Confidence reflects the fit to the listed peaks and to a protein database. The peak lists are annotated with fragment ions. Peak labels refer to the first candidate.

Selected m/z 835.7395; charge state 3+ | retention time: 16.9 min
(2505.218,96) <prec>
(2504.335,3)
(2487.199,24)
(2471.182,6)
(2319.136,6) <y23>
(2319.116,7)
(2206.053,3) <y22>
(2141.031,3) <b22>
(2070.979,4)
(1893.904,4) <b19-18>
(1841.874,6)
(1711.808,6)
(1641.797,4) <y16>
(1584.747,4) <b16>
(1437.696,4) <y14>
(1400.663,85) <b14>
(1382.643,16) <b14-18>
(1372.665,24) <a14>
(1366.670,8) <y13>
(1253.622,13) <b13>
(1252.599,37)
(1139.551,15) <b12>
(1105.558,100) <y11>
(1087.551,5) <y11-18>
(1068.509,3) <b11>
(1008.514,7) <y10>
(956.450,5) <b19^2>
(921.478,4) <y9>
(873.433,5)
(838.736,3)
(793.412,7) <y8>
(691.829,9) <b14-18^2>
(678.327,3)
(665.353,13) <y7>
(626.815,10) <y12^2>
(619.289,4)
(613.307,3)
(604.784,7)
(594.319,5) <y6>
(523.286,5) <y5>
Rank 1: SVLGNHQGAGFANFPSQQAASAFAK
Posterior probability: 0.99
Elemental formula: C111H165N33O34; Share of listed intensity explained: 80%; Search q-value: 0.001; Neutral mass: 2504.197 Da; Specificity: one end was not made by the enzyme

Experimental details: Proteolysis was carried out with trypsin. The instrument was timsTOF Pro, and the fragmentation method was CID.